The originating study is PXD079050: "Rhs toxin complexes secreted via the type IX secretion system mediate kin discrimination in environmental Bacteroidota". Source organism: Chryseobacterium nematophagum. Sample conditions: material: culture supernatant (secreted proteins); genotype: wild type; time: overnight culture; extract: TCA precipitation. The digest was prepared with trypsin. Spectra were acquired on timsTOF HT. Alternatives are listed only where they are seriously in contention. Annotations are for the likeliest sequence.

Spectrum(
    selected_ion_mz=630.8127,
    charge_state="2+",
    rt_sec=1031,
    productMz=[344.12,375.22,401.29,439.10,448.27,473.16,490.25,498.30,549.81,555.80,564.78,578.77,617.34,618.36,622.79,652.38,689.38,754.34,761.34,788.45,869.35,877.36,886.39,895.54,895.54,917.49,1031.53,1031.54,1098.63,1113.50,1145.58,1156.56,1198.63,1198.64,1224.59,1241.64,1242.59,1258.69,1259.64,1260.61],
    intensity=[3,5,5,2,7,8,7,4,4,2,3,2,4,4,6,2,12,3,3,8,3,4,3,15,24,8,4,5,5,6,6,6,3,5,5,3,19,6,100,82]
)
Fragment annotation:
* 375.22 = y3
* 490.25 = y4
* 689.38 = y6
* 788.45 = y7
* 917.49 = y8
* 1031.54 = y9
* 1145.58 = y10
* 344.12 = b3
* 473.16 = b4
* 886.39 = b8
* 564.78 = y10-17^2
* 754.34 = b7-17
* 1260.61 = parent
Proposed sequence: DNNEVAKDVEK
Confidence: very high, 99%
Modifications: none
Formula: C51H85N15O22
Calculated monoisotopic mass: 1259.5994 Da
Precursor error: +9.1 ppm
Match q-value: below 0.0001
Observed mass: 1259.611 Da
Residues whose order the peaks leave open: A6-K7, V9-K11